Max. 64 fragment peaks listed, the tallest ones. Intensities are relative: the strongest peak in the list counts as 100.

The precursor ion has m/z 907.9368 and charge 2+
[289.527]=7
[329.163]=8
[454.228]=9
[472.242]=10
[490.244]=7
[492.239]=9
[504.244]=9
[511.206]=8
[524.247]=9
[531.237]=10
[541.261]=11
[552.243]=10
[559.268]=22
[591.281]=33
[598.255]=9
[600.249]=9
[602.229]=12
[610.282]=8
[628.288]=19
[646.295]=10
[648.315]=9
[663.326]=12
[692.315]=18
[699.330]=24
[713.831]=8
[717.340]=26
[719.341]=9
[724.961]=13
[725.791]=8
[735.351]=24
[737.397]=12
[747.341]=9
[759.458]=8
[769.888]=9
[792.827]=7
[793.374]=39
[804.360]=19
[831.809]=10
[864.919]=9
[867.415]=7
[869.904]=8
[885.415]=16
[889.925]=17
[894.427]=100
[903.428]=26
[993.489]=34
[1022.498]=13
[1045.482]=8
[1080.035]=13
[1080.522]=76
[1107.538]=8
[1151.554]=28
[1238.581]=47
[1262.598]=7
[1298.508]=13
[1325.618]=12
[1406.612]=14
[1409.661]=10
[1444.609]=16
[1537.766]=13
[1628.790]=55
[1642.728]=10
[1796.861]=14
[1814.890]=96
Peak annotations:
y5 504.24
y6 591.28
y7 692.32
y8 793.37
y9 894.43
y10 993.49
y11 1080.52
y12 1151.55
y13 1238.58
y14 1325.62
y14++ 663.33
y15++ 713.83
y17 1628.79
b5 490.24
b8 735.35
b11 1022.50
y15-NH3 1409.66
b5-H2O 472.24
b6-H2O 559.27
b7-H2O 646.30
b8-H2O 717.34
b9-H2O 804.36
b10-H2O 903.43
Sequence: SVTTTSSASVTTTSNASGR - 0.99
Calculated mass: 1813.8654 Da
Bond coverage: 12 of 18
Termini: one end was not made by the enzyme
Stretches of unproven order: S1-V2, N15-R19

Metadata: Species of origin: Homo sapiens. Protease: trypsin. Acquisition instrument: timsTOF Pro 2.